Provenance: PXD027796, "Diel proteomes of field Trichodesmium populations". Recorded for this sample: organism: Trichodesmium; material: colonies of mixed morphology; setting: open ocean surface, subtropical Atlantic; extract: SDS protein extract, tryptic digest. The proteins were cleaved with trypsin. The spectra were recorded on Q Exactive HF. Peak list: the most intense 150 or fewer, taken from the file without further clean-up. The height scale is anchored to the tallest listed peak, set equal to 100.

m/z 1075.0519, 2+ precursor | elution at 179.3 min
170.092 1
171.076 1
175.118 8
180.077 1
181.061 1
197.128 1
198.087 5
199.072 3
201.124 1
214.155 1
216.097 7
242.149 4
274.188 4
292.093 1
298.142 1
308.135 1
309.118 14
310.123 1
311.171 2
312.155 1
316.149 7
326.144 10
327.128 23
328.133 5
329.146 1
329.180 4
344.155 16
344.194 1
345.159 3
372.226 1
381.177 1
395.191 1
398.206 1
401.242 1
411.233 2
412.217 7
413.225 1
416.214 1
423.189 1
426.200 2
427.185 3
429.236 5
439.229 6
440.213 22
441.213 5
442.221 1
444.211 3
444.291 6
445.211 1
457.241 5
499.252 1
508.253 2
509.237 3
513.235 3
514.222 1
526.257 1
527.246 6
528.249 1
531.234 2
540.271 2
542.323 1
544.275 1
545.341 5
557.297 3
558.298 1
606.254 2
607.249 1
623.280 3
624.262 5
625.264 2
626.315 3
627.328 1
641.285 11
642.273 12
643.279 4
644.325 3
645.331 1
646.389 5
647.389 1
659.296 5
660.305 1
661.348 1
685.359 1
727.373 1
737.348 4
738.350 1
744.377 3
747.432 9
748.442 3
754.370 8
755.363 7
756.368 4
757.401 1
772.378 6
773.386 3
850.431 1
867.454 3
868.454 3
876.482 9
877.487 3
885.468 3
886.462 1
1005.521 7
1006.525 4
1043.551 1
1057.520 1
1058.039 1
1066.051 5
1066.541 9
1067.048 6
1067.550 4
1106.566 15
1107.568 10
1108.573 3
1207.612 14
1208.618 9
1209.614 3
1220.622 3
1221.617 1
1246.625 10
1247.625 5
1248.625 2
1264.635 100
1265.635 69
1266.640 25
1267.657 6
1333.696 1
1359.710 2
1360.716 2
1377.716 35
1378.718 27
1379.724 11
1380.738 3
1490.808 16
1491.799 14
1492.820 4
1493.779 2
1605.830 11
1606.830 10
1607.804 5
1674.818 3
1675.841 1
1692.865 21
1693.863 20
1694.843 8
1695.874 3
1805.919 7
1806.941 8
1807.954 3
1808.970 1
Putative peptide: QSQLSDLIGTTEETTTGIVR
Chance of being right: 99%
Molecular formula: C89H153N25O36
Calculated monoisotopic mass: 2148.0910 Da
Explained intensity: 83%
Bond coverage: 17 of 19
Neutral mass: 2148.089 Da
Identified fragments: y1 (175.118), b2-H2O (198.087), b2-NH3 (199.072), LS internal (201.124), QL-CO internal (214.155), b2 (216.097), QL internal (242.149), y2 (274.188), SQL-H2O internal (311.171), LSD internal (316.149), b3-H2O (326.144), b3-NH3 (327.128), b3-NH3 iso1 (328.133), SQL internal (329.180), b3 (344.155), b3 iso1 (345.159), SQLS internal (416.214), LSDL internal (429.236), b4-H2O (439.229), b4-NH3 (440.213), b4-NH3 iso1 (441.213), b4-NH3 iso2 (442.221), QLSD internal (444.211), y4 (444.291), QLSD internal iso1 (445.211), b4 (457.241), b5-H2O (526.257), b5-NH3 (527.246), b5-NH3 iso1 (528.249), b5 (544.275), y5 (545.341), b6-H2O (641.285), b6-NH3 (642.273), b6-NH3 iso1 (643.279), y6 (646.389), y6 iso1 (647.389), b6 (659.296), b6 iso1 (660.305), y7 (747.432), b7-H2O (754.370), b7-NH3 (755.363), b7-NH3 iso1 (756.368), b7 (772.378), b7 iso1 (773.386), b8-H2O (867.454), b8-H2O iso1 (868.454), y8 (876.482), y8 iso1 (877.487), b8 (885.468), y9 (1005.521), y9 iso1 (1006.525), b10 (1043.551), p-H2O++ (1066.051), p-NH3++ (1066.541), p-NH3++ iso1 (1067.048), p-NH3++ iso2 (1067.550), y10 (1106.566), y10 iso1 (1107.568), y10 iso2 (1108.573), y11 (1207.612), y11 iso1 (1208.618), y11 iso2 (1209.614), y12-H2O (1246.625), y12-H2O iso1 (1247.625), y12-H2O iso2 (1248.625), y12 (1264.635), y12 iso1 (1265.635), y12 iso2 (1266.640), y13-H2O (1359.710), y13-H2O iso1 (1360.716), y13 (1377.716), y13 iso1 (1378.718), y13 iso2 (1379.724), y13 iso3 (1380.738), y14 (1490.808), y14 iso1 (1491.799), y15 (1605.830), y15 iso1 (1606.830), y16-NH3 (1675.841), y16 (1692.865), y16 iso1 (1693.863), y17 (1805.919)